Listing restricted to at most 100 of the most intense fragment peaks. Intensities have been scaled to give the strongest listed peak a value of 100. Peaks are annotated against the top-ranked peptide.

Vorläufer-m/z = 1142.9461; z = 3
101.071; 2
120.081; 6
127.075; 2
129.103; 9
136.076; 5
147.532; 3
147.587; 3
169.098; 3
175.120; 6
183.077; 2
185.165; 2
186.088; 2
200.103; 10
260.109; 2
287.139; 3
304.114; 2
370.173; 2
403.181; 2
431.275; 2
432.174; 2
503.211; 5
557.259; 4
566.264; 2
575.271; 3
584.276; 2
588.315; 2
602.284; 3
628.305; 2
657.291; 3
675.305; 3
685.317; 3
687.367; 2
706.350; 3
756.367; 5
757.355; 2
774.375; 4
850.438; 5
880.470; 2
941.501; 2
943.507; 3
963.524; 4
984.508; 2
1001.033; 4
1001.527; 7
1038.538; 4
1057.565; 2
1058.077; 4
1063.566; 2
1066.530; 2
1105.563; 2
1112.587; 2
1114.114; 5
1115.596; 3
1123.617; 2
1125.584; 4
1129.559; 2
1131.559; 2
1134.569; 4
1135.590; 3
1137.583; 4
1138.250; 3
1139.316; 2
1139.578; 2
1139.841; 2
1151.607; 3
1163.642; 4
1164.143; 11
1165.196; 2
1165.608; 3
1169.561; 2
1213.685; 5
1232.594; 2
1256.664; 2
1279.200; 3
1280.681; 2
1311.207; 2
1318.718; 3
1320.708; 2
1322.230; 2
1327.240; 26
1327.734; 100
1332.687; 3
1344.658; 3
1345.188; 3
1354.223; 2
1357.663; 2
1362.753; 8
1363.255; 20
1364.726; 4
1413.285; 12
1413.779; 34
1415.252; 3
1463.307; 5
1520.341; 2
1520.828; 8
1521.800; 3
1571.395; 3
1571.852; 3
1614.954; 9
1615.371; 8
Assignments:
mz,ion
101.071,Q immonium
175.120,y1
183.077,b2-NH3
200.103,b2
287.139,b3
304.114,int STD
370.173,b4-H2O
431.275,y3
432.174,int QSTD
503.211,b5
584.276,b6-H2O
602.284,b6
685.317,b7-H2O
756.367,b8-H2O
757.355,b8-NH3
774.375,b8
1001.033,y20(2+)
1001.527,y20(2+) 13C
1057.565,y21(2+)
1114.114,y22(2+)
1163.642,y23(2+)
1164.143,y23(2+) 13C
1318.718,y26-NH3(2+)
1327.240,y26(2+)
1354.223,y27-NH3(2+)
1362.753,y27(2+)
1363.255,y27(2+) 13C
1413.285,y28(2+)
1413.779,y28(2+) 13C
1520.341,y30(2+)
Best candidate: AQSTDVTAPMVVLINAGSASASEIVAGALRDQKR, 90%
Share of listed intensity explained: 38% | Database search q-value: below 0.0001 | Protein match: Carboxyl-terminal protease (DVU_2336, Q729L4) | Residues: 271-304 | Protein's organism: Nitratidesulfovibrio vulgaris | Neutral mass: 3425.816 Da | Stretches of unproven order: A1-Q2, P9-V11, N15-D31, Q32-K33

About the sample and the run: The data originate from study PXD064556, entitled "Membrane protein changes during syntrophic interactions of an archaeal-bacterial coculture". Species listed for the study: Nitratidesulfovibrio vulgaris str. Hildenborough and Methanococcus maripaludis S2. Sample details: material: whole cells; medium: CCMA medium, anaerobic, 37 °C; time: stationary phase. The sample was digested using trypsin. Instrument: Orbitrap Exploris 480; fragmentation: HCD.